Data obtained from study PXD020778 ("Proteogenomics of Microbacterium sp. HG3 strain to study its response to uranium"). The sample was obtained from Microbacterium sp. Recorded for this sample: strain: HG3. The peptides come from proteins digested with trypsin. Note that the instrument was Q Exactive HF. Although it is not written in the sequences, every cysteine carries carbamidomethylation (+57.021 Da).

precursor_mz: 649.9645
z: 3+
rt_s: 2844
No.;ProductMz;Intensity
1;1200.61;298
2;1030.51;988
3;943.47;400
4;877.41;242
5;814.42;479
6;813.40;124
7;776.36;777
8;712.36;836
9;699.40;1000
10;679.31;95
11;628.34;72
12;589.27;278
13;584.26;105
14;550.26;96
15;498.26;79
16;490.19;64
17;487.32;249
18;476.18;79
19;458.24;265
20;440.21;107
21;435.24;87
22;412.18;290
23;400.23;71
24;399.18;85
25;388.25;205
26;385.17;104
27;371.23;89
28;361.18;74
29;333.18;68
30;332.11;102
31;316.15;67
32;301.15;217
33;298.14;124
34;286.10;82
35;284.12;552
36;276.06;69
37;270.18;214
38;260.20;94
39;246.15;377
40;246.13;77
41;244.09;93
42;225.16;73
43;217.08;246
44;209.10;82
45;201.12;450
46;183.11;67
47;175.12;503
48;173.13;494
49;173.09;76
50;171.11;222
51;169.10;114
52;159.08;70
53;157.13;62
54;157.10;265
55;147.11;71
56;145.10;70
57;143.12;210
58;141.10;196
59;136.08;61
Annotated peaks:
m/z 173.13: a2
m/z 175.12: y1
m/z 183.11: b2-H2O
m/z 201.12: b2
m/z 284.12: internal PAD
m/z 298.14: b3-H2O
m/z 301.15: internal QAT
m/z 316.15: b3
m/z 399.18: internal ATPE
m/z 412.18: internal PADQ
m/z 435.24: y3
m/z 476.18: b4
m/z 490.19: internal TDCI
m/z 550.26: y4
m/z 589.27: b5
m/z 679.31: y5
m/z 712.36: y6-CH4SO
m/z 776.36: y6
m/z 877.41: y7
Proposed peptides: {"VTDCIPADQATPEDLM(ox)R": 0.99}
Chemical formula: C79H130N22O31S2
Precursor mass error: +0.1 ppm
Intensity explained: 41%
Bond coverage: 10 of 16
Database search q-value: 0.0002
Precursor neutral mass: 1946.872 Da
Order not shown by the fragments: V1-T2, P6-A10, L15-M16
Probably mixed in: VGLSEDPDVQIK, 2+, precursor 650.34. Ions: y1 147.11, b2 157.10, y2 260.20, b3 270.18, y4 487.32, y6 699.40, y8 943.47, y9 1030.51, y11 1200.61